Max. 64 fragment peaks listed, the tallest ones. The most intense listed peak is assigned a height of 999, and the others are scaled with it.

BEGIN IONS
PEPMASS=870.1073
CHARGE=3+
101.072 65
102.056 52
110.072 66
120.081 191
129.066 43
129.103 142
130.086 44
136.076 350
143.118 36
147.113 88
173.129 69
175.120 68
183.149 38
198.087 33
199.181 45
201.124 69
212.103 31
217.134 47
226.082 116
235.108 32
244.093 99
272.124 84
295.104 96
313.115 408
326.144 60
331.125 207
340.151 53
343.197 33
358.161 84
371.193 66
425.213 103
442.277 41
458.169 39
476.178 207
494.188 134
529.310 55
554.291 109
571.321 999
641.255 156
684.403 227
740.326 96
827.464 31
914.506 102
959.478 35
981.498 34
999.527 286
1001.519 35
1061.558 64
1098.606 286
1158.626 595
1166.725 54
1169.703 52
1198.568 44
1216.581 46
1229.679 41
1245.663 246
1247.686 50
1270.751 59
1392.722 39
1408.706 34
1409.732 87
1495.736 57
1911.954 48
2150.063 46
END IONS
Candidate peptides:
1. GVDVIC[Carbamidomethyl]TDGSIVYAPFSGQLSGPIR | 90%
Modifications: carbamidomethylation on C6
Mass error: -0.1 ppm
Intensity explained: 28%
Bonds covered: 11 of 24
Observed mass: 2607.300 Da
Annotation: Imm-Q 101.072, Imm-F 120.081, a(2) 129.103, Imm-Y 136.076, y(1) 175.120, b(3) 272.124, a(4) 343.197, b(4) 371.193, y(4) 442.277, y(5) 529.310, y(8) 827.464, y(9) 914.506, y(10) 1061.558, y(11) 1158.626, b(12)-H2O 1198.568, b(12) 1216.581, y(12) 1229.679, y(13) 1392.722

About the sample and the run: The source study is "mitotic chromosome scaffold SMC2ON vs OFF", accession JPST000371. The analysed material came from Gallus gallus. Cleavage enzyme: trypsin. Acquired on LTQ Orbitrap Velos.